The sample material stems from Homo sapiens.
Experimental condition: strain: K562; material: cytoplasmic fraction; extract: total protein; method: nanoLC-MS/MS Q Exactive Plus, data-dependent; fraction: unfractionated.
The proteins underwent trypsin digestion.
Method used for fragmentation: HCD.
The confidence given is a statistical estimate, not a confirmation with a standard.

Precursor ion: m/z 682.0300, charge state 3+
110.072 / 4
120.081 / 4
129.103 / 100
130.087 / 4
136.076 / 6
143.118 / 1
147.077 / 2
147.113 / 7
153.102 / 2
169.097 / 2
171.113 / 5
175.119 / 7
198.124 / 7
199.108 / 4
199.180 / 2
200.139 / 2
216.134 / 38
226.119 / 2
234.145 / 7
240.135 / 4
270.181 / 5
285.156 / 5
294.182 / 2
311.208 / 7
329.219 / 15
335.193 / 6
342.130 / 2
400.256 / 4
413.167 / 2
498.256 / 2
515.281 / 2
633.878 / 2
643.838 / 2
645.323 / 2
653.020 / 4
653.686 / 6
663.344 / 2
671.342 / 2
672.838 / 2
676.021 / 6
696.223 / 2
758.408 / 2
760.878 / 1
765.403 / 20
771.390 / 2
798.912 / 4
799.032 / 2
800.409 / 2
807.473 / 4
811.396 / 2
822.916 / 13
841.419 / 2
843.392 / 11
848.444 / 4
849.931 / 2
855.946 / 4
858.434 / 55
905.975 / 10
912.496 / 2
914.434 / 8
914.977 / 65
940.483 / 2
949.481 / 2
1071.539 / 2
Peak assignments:
147.113 → y1
234.145 → y2
335.193 → y3
498.256 → y4
645.323 → y5
765.403 → y13^2+
822.916 → y14^2+
858.434 → y15^2+
914.977 → y16^2+
653.020 → y17^3+
216.134 → b2
329.219 → b3
400.256 → b4
515.281 → b5
758.408 → b8
643.838 → b12^2+
905.975 → b16^2+
949.481 → b17^2+
129.103 → y1-H2O
130.087 → y1-NH3
198.124 → b2-H2O
199.108 → b2-NH3
311.208 → b3-H2O
940.483 → b17-H2O^2+
676.021 → p-H2O^3+
120.081 → imm(F)
136.076 → imm(Y)
Leading candidate: SKIADGSVKREDIFYTSK (prob. 99%)
Mods: none
Chemical formula: C90H146N24O30
Calculated mass: 2043.0637 Da
Intensity explained: 78%
Backbone bonds with an ion: 12 of 17
Order not shown by the fragments: G6-V8, K9-D12